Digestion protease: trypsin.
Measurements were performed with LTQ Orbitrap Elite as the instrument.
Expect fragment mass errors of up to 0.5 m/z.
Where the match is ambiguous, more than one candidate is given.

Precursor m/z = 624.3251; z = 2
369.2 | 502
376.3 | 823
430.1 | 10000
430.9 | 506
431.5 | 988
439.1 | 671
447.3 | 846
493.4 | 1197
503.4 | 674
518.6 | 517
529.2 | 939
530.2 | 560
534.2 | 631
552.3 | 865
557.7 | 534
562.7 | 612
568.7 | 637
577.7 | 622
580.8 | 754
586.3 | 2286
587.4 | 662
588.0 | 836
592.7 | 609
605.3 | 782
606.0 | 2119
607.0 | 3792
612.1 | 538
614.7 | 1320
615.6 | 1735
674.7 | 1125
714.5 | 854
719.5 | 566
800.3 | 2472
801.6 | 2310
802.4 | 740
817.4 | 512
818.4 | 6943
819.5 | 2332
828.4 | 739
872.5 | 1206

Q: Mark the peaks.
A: 430.1 = y4, 818.4 = b8, 800.3 = b8-H2O, 819.5 = b8 iso1, 801.6 = y8, 586.3 = y6, 615.6 = p-H2O^2+, 872.5 = y9, 493.4 = y10^2+, 529.2 = y5, 714.5 = y7, 447.3 = b4, 376.3 = b3, 802.4 = y8 iso1, 587.4 = y6 iso1, 534.2 = b5, 719.5 = b7

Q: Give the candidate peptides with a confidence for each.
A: DFLASQGVPASR
How sure: very high

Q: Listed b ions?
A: b3, b4, b5, b7 and b8.